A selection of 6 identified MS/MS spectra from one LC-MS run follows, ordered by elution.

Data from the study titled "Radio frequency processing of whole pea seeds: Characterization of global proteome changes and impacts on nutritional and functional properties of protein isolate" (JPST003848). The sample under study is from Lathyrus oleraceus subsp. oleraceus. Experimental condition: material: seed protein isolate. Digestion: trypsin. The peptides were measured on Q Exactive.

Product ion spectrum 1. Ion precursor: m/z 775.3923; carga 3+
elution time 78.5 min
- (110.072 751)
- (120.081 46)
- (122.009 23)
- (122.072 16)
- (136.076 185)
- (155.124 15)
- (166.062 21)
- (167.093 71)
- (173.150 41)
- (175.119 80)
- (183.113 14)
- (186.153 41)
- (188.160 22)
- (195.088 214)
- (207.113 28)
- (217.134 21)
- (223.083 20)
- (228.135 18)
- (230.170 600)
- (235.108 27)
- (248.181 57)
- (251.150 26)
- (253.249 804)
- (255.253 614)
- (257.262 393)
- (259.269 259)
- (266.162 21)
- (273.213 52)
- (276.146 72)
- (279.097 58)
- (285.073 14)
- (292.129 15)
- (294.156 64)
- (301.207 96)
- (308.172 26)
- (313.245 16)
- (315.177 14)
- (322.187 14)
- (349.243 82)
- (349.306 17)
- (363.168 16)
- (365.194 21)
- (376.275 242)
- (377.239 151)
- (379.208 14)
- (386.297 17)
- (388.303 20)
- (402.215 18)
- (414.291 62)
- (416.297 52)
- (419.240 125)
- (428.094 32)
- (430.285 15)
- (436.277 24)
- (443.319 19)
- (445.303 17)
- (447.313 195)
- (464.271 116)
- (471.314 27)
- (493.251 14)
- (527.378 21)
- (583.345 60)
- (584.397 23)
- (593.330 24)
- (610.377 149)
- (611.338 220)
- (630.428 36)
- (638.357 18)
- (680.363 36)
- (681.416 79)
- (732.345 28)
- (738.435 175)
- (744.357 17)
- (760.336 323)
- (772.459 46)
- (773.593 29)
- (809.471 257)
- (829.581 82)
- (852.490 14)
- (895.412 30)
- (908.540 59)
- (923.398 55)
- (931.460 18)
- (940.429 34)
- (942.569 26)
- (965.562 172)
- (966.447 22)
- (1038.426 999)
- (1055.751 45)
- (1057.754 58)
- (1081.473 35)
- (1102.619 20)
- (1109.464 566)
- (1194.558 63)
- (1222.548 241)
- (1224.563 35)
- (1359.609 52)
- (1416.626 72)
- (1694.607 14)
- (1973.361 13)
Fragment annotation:
376.275,y1
447.313,y2
610.377,y3
681.416,y4
738.435,y5
809.471,y6
908.540,y7
965.562,y8
1102.619,y9
377.239,b1
464.271,b2
611.338,b3
760.336,b4
923.398,b5
1038.426,b6
1109.464,b7
1222.548,b8
1359.609,b9
1416.626,b10
430.285,y2-NH3
593.330,b3-H2O
349.243,a1
436.277,a2
583.345,a3
732.345,a4
1081.473,a7
1194.558,a8
167.093,int. HG-CO
195.088,int. HG
207.113,int. SF-CO
228.135,int. GVA
235.108,int. SF
251.150,int. LH
279.097,int. YD
292.129,int. GAY
294.156,int. HGV
308.172,int. LHG
322.187,int. ALH
363.168,int. AGAY
365.194,int. HGVA
379.208,int. ALHG
428.094,int. C[+45.9877]YD
110.072,immonium H
120.081,immonium F
136.076,immonium Y
230.170,tag ion
Peptide matches:
  [+229.1629]-FSFC[+45.9877]YDALHGVAGAYAK[+229.1629] - 0.90

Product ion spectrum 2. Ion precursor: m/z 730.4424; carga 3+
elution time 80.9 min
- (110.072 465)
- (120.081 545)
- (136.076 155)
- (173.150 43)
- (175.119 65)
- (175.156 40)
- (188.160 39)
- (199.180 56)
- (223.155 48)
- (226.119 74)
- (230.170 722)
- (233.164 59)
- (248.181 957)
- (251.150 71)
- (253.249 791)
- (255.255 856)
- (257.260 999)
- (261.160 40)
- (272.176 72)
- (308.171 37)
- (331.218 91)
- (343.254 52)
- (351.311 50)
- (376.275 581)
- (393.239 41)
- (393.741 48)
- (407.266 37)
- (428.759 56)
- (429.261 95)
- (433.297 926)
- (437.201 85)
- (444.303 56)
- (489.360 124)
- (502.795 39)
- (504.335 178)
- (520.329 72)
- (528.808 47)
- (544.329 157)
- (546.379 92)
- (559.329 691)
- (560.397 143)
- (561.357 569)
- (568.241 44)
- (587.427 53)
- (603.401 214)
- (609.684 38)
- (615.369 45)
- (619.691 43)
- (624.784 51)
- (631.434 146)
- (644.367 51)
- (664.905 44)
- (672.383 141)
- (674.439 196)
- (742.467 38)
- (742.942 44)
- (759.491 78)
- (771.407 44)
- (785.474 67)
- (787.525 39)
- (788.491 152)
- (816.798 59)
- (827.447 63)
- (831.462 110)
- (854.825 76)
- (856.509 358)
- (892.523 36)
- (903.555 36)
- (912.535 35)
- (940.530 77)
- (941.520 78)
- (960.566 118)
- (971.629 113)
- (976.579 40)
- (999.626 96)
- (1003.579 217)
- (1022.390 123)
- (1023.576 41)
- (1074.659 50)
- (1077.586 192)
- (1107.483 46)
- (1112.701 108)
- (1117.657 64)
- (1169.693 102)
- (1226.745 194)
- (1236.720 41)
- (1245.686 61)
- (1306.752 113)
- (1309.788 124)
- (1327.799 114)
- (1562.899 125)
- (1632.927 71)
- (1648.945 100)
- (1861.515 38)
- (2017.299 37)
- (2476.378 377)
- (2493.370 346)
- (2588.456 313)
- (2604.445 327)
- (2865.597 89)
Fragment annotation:
376.275,y1
504.335,y2
603.401,y3
903.555,y7
960.566,y8
343.254,b1
615.369,b4
672.383,b5
785.474,b6
856.509,b7
1003.579,b8
120.081,immonium F
230.170,tag ion
Peptide matches:
  (tmt)-LSGQGLAFILGGGSVVQK(tmt) - 0.95

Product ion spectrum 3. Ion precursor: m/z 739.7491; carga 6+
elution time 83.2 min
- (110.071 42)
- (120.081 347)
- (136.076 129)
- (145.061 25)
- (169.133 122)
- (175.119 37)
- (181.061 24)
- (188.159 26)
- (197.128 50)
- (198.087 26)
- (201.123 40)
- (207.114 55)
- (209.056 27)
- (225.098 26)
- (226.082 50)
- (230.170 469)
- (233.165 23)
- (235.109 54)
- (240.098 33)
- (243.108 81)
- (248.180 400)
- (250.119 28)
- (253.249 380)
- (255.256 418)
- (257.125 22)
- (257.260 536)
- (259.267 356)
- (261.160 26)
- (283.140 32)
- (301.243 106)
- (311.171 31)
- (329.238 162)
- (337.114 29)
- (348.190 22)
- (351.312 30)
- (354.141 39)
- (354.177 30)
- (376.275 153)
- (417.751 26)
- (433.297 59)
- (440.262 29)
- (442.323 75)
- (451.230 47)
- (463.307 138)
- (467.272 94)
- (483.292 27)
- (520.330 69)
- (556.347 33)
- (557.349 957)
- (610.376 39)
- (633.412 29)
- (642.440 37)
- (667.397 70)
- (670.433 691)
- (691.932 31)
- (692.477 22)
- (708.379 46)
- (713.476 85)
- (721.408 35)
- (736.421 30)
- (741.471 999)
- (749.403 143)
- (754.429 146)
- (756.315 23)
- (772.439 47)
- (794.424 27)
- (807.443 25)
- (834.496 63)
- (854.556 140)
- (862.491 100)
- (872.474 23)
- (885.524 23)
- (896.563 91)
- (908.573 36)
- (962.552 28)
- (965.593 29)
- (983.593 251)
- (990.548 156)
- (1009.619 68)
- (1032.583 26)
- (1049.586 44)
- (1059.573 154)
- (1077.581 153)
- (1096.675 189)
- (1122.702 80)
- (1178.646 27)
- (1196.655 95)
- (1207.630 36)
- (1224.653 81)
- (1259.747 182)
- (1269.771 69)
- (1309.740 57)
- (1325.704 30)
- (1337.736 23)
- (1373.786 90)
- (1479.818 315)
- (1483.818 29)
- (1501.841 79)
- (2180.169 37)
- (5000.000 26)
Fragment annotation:
376.275,y1
463.307,y2
610.376,y3
667.397,y4
754.429,y5
1178.646,y17++
329.238,b1
442.323,b2
557.349,b3
670.433,b4
741.471,b5
854.556,b6
736.421,y5-H2O
301.243,a1
642.440,a4
713.476,a5
283.140,int. PGQ
311.171,int. PVN
348.190,int. SFL
467.272,int. PVNR
120.081,immonium F
136.076,immonium Y
230.170,tag ion
Peptide matches:
  (tmt)-VLDLAIPVNRPGQLQSFLLSGNK(tmt)NQQNYLSGFSK(tmt) - 0.90

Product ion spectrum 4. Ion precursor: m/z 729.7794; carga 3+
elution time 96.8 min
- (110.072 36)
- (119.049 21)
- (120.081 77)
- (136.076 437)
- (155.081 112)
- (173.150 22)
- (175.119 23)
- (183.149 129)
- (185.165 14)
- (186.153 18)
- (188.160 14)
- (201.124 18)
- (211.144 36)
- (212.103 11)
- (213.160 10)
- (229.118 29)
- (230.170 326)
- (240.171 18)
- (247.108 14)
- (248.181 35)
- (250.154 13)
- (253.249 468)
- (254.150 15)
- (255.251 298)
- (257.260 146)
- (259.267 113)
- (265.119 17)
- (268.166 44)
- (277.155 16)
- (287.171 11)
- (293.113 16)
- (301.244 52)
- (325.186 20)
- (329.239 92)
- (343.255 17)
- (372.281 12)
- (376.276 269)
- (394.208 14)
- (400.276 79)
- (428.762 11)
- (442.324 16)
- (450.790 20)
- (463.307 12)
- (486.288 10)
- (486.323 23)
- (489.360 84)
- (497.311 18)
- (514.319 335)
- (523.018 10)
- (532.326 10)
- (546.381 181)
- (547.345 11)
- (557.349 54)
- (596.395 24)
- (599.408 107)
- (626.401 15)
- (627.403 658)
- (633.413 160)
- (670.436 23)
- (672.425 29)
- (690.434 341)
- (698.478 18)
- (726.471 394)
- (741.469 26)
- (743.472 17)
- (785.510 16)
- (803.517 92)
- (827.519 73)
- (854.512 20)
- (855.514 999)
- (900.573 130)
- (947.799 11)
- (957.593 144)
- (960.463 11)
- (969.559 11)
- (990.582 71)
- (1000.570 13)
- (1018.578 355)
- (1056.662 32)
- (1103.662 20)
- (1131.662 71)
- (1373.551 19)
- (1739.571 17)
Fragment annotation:
376.276,y1
489.360,y2
546.381,y3
633.413,y4
690.434,y5
803.517,y6
900.573,y7
450.790,y7++
957.593,y8
1056.662,y9
329.239,b1
400.276,b2
514.319,b3
627.403,b4
726.471,b5
855.514,b6
1018.578,b7
1131.662,b8
672.425,y5-H2O
785.510,y6-H2O
1000.570,b7-H2O
301.244,a1
372.281,a2
486.323,a3
599.408,a4
698.478,a5
827.519,a6
990.582,a7
1103.662,a8
155.081,int. GP
183.149,int. PL-CO
185.165,int. LV-CO
201.124,int. VE-CO
211.144,int. PL
213.160,int. LV
229.118,int. VE
254.150,int. VGP
265.119,int. EY-CO
268.166,int. GPL
277.155,int. YL
293.113,int. EY
325.186,int. GPLG
136.076,immonium Y
230.170,tag ion
Peptide matches:
  (tmt)-VANLVEYLVGPLGSGLK(tmt) - 0.99

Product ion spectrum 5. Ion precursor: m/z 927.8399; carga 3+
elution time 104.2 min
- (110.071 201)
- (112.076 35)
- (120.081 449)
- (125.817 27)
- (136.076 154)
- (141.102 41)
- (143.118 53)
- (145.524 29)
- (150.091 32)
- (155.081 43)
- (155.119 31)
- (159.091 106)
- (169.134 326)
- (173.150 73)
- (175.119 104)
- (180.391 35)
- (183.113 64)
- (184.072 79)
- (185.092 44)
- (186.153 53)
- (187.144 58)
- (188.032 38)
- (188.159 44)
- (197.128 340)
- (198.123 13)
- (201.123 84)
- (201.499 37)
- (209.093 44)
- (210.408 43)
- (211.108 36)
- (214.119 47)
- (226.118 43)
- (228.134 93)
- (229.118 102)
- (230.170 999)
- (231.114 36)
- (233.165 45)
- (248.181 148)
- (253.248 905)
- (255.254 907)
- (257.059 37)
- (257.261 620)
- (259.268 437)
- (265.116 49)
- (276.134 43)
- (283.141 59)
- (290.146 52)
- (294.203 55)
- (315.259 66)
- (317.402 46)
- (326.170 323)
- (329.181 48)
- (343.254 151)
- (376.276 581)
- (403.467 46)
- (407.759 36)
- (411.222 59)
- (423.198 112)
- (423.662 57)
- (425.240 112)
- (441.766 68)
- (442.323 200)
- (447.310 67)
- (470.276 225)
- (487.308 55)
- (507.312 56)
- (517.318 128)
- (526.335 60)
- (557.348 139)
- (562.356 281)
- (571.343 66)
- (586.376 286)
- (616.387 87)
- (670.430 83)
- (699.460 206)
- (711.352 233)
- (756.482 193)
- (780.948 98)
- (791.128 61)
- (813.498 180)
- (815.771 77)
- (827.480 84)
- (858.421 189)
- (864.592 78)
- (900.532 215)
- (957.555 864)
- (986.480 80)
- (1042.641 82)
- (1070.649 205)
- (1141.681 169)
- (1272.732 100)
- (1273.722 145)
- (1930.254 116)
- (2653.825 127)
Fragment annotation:
376.276,y1
562.356,y2
711.352,y3
858.421,y4
986.480,y5
343.254,b1
442.323,b2
586.376,b4
699.460,b5
756.482,b6
813.498,b7
900.532,b8
957.555,b9
1070.649,b10
1141.681,b11
315.259,a1
1042.641,a10
228.134,int. GLG
326.170,int. PVE
329.181,int. SGLA
425.240,int. PVEV
120.081,immonium F
159.091,immonium W
230.170,tag ion
Peptide matches:
  [+229.1629]-LVSGLGGSGLAMPVEVVQFC[+45.9877]WK[+229.1629] - 0.90

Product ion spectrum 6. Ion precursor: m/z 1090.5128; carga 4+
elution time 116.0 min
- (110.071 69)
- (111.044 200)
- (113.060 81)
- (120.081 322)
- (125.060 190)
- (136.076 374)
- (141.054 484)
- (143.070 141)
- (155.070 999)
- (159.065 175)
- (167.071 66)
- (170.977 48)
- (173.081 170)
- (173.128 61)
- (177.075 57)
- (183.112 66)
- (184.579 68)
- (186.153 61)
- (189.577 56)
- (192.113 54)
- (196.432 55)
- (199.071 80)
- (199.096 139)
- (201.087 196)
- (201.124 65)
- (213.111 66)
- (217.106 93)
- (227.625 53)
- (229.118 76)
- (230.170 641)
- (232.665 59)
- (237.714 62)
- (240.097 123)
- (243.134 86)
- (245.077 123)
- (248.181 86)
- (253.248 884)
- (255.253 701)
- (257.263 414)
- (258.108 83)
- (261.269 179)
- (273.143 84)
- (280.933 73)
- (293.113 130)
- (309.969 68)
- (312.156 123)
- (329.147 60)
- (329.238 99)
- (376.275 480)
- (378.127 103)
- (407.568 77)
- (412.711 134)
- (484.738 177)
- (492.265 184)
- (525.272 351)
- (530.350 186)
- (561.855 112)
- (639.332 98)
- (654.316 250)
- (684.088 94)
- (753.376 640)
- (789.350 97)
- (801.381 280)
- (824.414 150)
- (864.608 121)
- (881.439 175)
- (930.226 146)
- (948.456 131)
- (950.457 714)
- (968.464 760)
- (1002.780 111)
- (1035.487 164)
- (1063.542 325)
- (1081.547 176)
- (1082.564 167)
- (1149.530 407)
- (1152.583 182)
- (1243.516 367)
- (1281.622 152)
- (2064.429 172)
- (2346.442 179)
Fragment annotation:
376.275,y1
525.272,y2
654.316,y3
801.381,y4
948.456,y5
1035.487,y6
1149.530,y7
492.265,b2
639.332,b3
753.376,b4
824.414,b5
881.439,b6
968.464,b7
1081.547,b8
1152.583,b9
1281.622,b10
950.457,b7-H2O
1063.542,b8-H2O
329.147,int. AEQ
120.081,immonium F
136.076,immonium Y
230.170,tag ion
Peptide matches:
  [+229.1629]-DFFNAGSLAEQLESIYESLDEYGMSALNSFFEC[+45.9877]K[+229.1629] - 0.90